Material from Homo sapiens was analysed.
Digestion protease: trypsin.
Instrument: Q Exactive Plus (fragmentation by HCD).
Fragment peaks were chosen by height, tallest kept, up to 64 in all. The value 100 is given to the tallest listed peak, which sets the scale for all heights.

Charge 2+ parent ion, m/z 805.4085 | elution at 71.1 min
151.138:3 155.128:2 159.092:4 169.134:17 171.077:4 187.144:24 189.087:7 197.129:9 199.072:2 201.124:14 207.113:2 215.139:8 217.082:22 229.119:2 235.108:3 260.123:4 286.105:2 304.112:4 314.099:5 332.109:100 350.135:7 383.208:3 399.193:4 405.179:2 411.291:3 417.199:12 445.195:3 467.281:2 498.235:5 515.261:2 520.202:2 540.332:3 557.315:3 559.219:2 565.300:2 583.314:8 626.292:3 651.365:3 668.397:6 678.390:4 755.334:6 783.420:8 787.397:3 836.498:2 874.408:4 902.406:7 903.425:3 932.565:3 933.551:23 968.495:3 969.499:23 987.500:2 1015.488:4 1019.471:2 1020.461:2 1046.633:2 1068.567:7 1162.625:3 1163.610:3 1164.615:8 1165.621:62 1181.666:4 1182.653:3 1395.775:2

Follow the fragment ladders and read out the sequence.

Taking the precursor at m/z 805.4085 with its charge of 2+, we get a neutral mass of 1608.802 Da.

y series, read from the C-terminus, starting from water plus a proton (19.018):
y1 151.138: +132.120 = K(+4.03)
y3 411.291: +260.153 = a gap, perhaps F + L/I
y4 540.332: +129.041 = E
y5 668.397: +128.065 = Q
y6 783.420: +115.023 = D
y7 969.499: +186.079 = W
y8 1068.567: +99.068 = V
y9 1165.621: +97.054 = P
Interval from the last y ion to the full peptide (MH+): 444.19 = a stretch of undetermined residues

From a start of one proton (1.007), the b ions read from the N-terminal end:
b2 217.082: +216.075 = a gap, perhaps C + L/I, or D + T, or E + S
b3 332.109: +115.027 = D
b4 445.195: +113.086 = L/I

Partial sequence: {216.075}DLPVWDQE{260.153}K[Label:2H(4)]. Any L could be I.

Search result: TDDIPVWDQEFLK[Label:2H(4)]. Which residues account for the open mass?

216.075: TD, 216.075 by calculation
260.153: FL, 260.152 by calculation
Calculated mass 1608.797 Da; observed 1608.802 Da.

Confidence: 0.99
Identified fragments: [(151.14, "y1"), (159.09, "immonium W"), (169.13, "int(PV-CO)"), (189.09, "a2"), (197.13, "int(PV)"), (199.07, "b2-H2O"), (201.12, "int(DI-CO)"), (217.08, "b2"), (229.12, "int(DI)"), (304.11, "a3"), (314.10, "b3-H2O"), (332.11, "b3"), (383.21, "y6-H2O^2"), (405.18, "int(QEF)"), (411.29, "y3"), (417.20, "a4"), (445.20, "b4"), (498.24, "int(PVWD)"), (520.20, "int(DQEF)"), (540.33, "y4"), (559.22, "int(WDQE)"), (583.31, "y9^2"), (626.29, "int(PVWDQ)"), (651.37, "y5-NH3"), (668.40, "y5"), (755.33, "int(PVWDQE)"), (783.42, "y6"), (969.50, "y7"), (1068.57, "y8"), (1165.62, "y9")]